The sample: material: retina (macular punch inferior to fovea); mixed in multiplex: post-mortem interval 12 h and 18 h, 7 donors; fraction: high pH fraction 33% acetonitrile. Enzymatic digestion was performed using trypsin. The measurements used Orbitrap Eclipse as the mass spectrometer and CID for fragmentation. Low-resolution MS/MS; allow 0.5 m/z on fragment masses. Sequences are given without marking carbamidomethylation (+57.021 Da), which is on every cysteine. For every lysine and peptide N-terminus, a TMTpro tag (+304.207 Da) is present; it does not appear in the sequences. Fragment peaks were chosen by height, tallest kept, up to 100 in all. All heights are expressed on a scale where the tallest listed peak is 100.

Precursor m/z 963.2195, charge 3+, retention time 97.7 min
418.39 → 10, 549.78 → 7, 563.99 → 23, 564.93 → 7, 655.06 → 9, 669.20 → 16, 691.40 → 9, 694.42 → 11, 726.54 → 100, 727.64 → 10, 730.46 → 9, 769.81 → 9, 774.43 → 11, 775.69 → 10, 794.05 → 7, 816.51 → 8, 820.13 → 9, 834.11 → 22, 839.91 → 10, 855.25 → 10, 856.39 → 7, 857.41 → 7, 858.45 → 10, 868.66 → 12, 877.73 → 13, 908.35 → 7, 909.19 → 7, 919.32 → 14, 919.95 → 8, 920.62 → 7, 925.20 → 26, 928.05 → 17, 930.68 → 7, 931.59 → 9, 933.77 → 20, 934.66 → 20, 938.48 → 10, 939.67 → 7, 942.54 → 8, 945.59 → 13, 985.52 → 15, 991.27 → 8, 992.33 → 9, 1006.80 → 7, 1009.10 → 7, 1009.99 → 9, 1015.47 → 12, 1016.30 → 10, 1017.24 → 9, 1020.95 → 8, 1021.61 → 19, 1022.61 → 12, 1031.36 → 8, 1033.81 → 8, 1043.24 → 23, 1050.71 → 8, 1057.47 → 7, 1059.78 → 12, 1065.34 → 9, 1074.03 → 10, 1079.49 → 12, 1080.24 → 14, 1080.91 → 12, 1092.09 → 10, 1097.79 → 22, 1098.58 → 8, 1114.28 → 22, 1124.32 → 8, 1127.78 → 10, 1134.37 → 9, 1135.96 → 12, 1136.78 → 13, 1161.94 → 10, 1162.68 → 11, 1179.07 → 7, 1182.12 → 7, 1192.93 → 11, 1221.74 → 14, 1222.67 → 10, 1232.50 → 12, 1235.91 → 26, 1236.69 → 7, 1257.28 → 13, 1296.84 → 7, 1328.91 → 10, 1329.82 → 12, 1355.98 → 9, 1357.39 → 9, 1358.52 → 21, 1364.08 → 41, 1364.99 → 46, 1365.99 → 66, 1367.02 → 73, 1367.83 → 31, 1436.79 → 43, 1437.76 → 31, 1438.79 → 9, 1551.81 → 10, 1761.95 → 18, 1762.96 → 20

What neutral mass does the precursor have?
Applying (m/z − 1.00728) × 3 yields 2886.637 Da.

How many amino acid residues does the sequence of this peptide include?
Length: 19 residues.

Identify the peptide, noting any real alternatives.
LFEKPLDSQSIYQLIEISR
Assignment confidence: almost certain, 99%
Competing matches: none close

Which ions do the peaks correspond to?
726.54 is b_7++, 1436.79 is y_12, 1437.76 is y_12 isotope, 1235.91 is y_18++, 925.20 is b_11-H2O++, 563.99 is b_4++, 834.11 is b_9++, 1097.79 is y_16++, 1762.96 is y_15 isotope, 1021.61 is y_8, 1761.95 is y_15, 669.20 is b_6++, 1221.74 is y_10, 877.73 is b_10++, 1257.28 is b_16++, 1079.49 is b_13++, 1022.61 is y_8 isotope, 1015.47 is b_12++, 868.66 is b_10-H2O++, 694.42 is b_3, 1192.93 is b_15++, 1551.81 is y_13, 1222.67 is y_10 isotope, 858.45 is y_7, 418.39 is b_1, 1357.39 is b_18++, 730.46 is y_6, 1006.80 is b_12-H2O++